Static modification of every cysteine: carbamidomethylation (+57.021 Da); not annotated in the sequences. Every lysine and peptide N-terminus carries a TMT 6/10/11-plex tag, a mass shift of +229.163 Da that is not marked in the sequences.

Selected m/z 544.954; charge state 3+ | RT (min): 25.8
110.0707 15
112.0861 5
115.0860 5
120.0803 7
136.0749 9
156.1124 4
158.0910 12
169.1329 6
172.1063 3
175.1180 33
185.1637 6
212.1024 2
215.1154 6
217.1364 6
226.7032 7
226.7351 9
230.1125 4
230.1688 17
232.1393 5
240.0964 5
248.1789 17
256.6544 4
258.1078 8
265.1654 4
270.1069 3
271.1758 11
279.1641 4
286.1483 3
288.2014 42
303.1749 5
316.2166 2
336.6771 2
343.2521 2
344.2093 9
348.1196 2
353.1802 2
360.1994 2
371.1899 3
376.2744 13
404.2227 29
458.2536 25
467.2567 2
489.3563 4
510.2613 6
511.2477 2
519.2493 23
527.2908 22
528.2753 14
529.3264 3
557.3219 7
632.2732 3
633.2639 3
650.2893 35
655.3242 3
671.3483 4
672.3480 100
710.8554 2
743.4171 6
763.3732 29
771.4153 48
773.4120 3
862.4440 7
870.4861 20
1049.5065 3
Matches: {"NNVDVVIMDTAGR": "99%"}
Formula: C65[13C]4H118N19[15N]O23S
Monoisotopic mass: 1631.8504 Da
Cleavages seen: 12 of 12
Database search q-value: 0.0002
Observed mass: 1631.840 Da
Residues the ladder does not order: none
Peak annotations:
110.0707 15 ?
112.0861 5 Imm-R-NH3
115.0860 5 ?
120.0803 7 ?
136.0749 9 ?
156.1124 4 ?
158.0910 12 y1-NH3
169.1329 6 ?
172.1063 3 ?
175.1180 33 y1
185.1637 6 ?
212.1024 2 internal TAG-H2O
215.1154 6 y2-NH3
217.1364 6 ?
226.7032 7 ?
226.7351 9 ?
230.1125 4 internal TAG
230.1688 17 cleaved tag
232.1393 5 y2
240.0964 5 ?
248.1789 17 ?
256.6544 4 ?
258.1078 8 ?
265.1654 4 ?
270.1069 3 ?
271.1758 11 ?
279.1641 4 ?
286.1483 3 y3-NH3
288.2014 42 ?
303.1749 5 y3
316.2166 2 a1
336.6771 2 ?
343.2521 2 ?
344.2093 9 b1
348.1196 2 internal MDT
353.1802 2 ?
360.1994 2 ?
371.1899 3 ?
376.2744 13 ?
404.2227 29 y4
458.2536 25 b2
467.2567 2 ?
489.3563 4 ?
510.2613 6 ?
511.2477 2 ?
519.2493 23 y5
527.2908 22 ?
528.2753 14 ?
529.3264 3 a3
557.3219 7 b3
632.2732 3 y6-H2O
633.2639 3 y6-NH3
650.2893 35 y6
655.3242 3 b4-NH3
671.3483 4 ?
672.3480 100 b4
710.8554 2 ?
743.4171 6 a5
763.3732 29 y7
771.4153 48 b5
773.4120 3 ?
862.4440 7 y8
870.4861 20 b6
1049.5065 3 ?

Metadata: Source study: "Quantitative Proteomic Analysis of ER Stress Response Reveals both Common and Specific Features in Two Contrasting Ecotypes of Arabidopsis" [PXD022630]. The sample analysed here came from Arabidopsis thaliana. Sample conditions: material: whole seedlings. Enzyme used for proteolysis: trypsin. The fragmentation method was HCD, and the measurements were made on Q Exactive.